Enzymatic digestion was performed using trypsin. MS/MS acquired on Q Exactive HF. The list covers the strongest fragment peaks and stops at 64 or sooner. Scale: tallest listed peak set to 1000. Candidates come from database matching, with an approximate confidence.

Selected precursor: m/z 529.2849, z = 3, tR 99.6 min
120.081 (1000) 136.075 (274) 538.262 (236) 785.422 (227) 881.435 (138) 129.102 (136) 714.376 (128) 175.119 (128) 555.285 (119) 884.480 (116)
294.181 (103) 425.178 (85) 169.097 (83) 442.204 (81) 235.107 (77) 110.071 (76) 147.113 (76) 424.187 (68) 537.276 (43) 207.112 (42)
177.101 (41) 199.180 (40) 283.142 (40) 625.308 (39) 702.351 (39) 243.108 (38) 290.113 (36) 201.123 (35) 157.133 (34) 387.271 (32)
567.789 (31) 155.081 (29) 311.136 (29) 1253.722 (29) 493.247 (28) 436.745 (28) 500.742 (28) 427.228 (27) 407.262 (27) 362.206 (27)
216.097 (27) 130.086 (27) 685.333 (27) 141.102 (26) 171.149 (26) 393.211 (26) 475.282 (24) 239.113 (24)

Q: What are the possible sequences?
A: QAGANIFVAGSYLFK (near certain)

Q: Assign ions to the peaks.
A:
120.081	immonium F
129.102	y1-18
130.086	y1-17
136.075	immonium Y
147.113	y1
216.097	internal AGS
239.113	b3-18
243.108	internal GAN
294.181	y2
311.136	b4-17
393.211	y7(2+)
407.262	y3
424.187	b5-18
425.178	b5-17
442.204	b5
537.276	b6-18
538.262	b6-17
555.285	b6
685.333	b7-17
702.351	b7
714.376	y6
785.422	y7
884.480	y8

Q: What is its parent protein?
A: Ribulose-phosphate 3-epimerase (rpe, A0AAX1K1K1), residues 189 to 203.

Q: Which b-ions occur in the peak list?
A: b5, b6 and b7.

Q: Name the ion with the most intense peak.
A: At m/z 120.081: immonium F, corresponding to the immonium ion of phenylalanine.

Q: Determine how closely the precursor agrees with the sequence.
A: The deviation from the calculated m/z of 529.2840 is +1.8 ppm.